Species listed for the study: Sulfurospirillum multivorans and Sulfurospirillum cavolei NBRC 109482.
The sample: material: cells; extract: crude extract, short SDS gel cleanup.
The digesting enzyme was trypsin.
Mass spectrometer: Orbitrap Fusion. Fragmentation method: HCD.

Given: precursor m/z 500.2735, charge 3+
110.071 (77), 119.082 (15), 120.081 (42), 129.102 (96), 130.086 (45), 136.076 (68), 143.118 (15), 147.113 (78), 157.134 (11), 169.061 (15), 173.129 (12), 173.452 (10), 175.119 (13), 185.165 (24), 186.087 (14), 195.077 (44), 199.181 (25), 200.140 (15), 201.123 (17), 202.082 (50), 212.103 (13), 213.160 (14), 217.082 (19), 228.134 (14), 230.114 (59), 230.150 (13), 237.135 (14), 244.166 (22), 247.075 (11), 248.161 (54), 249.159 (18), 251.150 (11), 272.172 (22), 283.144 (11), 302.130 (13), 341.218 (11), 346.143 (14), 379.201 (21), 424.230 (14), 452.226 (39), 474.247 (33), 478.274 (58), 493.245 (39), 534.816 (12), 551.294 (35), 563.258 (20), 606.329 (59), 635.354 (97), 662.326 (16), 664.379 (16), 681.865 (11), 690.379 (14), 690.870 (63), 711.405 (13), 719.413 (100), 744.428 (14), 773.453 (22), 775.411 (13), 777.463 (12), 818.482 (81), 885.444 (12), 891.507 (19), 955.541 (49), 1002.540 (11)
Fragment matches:
y1 147.11
y2 248.16
y3 379.20
y4 493.25
y5 606.33
y6 719.41
y7 818.48
y8 955.54
y8++ 478.27
y9++ 534.82
y11++ 635.35
b2 230.11
y1-H2O 129.10
y1-NH3 130.09
y2-H2O 230.15
y12-H2O++ 690.38
y12-NH3++ 690.87
b2-H2O 212.10
internal-VI-CO 185.17
internal-NI-CO 200.14
internal-SN 202.08
internal-VI 213.16
internal-NI 228.13
internal-HV 237.14
internal-IH 251.15
internal-ILN 341.22
internal-SNIH 452.23
Imm-H 110.07
Putative IDs:
* TQSNIHVILNMTK (prob. 0.99)
Modified residues: none
Monoisotopic mass: 1497.7973 Da
Precursor mass error: +0.9 ppm
Explained intensity: 64%
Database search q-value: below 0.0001
Species: Sulfurospirillum multivorans
Neutral mass: 1497.799 Da